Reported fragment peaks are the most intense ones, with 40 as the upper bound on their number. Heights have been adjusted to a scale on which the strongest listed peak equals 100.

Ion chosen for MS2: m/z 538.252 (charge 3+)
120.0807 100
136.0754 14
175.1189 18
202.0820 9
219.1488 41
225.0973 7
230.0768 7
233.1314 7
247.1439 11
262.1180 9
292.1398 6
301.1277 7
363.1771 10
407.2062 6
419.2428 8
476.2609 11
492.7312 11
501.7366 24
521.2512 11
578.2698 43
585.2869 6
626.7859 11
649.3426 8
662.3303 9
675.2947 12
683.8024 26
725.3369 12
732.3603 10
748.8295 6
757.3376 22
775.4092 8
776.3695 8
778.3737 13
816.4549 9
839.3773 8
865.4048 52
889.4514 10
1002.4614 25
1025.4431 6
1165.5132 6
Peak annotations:
mz,ion
175.1189,y1 +R
419.2428,y3 +LM
778.3737,y6 +ETE
865.4048,y7 +S
1002.4614,y8 +H
501.7366,y8 2+
1165.5132,y9 +Y
626.7859,y10 2+ +S
683.8024,y11 2+ +N
757.3376,y12 2+ +F
247.1439,b2 +VF
492.7312,y8-H2O 2+
675.2947,y11-NH3 2+
748.8295,y12-NH3 2+
219.1488,a2
202.0820,NS internal
225.0973,HS internal
262.1180,FN internal
301.1277,YH internal
120.0807,immonium F
136.0754,immonium Y
Proposed sequence: VFNSYHSETELMR
ID confidence: very strong, 99%
Modifications: none
Molecular formula: C70H105N19O23S
Theoretical neutral mass: 1611.7351 Da
Neutral mass: 1611.734 Da
Order not shown by the fragments: E8-E10, L11-M12
Likely also present: IPGHALGENFGNTMR, 3+, precursor 538.60. Ions: y3 407.2062, b5 476.2609, y4 521.2512, y5 578.2698, y6 725.3369, b8 775.4092, y7 839.3773, b9 889.4514, y9 1025.4431

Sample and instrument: The analysed material came from Maribacter sp. MAR_2009_72. Sample details: strain: MAR_2009_72 (DSM 29384); material: cells; medium: HaHa_100V with 0.3 g/L casamino acids; treatment: galactose; dose: 2 g/L; time: harvest at OD600 0.25. Protease used: trypsin. The instrument in this experiment was Q Exactive HF; ions were fragmented by HCD.